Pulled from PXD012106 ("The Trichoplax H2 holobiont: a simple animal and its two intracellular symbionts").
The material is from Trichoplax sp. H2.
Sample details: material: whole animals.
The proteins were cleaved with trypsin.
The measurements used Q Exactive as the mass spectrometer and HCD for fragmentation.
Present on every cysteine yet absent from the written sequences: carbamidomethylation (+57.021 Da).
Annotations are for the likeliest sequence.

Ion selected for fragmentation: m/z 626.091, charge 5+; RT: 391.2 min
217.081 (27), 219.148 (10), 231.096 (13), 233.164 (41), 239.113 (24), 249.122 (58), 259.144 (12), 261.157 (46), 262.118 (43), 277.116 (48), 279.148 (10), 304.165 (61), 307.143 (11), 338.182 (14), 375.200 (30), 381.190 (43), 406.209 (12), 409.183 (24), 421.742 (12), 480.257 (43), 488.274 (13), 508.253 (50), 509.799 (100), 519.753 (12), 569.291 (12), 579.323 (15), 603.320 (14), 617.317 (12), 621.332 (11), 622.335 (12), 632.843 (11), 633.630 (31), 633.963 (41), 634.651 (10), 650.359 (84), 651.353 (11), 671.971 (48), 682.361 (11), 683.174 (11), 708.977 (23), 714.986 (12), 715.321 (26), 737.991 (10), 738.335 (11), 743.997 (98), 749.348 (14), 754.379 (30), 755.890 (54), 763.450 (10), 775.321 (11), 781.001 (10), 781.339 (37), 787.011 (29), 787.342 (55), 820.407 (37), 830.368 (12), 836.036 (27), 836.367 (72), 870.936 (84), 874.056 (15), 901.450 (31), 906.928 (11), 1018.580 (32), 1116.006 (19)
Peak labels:
261.157 → y2 +NK
375.200 → y3 +N
488.274 → y4 +I
617.317 → y5 +E
754.379 → y6 +H
901.450 → y7 +F
519.753 → y8^2+ +H
569.291 → y9^2+ +V
749.348 → y12^2+ +ACE
633.630 → y16^3+
671.971 → y17^3+ +D
714.986 → y18^3+ +E
743.997 → y19^3+ +S
787.011 → y20^3+ +E
836.036 → y21^3+ +F
262.118 → b3 +GFG
409.183 → b4 +F
508.253 → b5 +V
621.332 → b6 +I
603.320 → b6-H2O
381.190 → a4
480.257 → a5
304.165 → int(GFV)
633.963 → y16^3+ M+1
715.321 → y18^3+ M+1
787.342 → y20^3+ M+1
836.367 → y21^3+ M+1
Leading candidate: GFGFVIFESEDSADKACEVHFHEINNK (secure)
Molecular formula: C139H200N36O45S; Calculated mass: 3125.4189 Da; Cleavages seen: 18 of 26; Order not shown by the fragments: G1-G3, S12-K15, A16-E18, N26-K27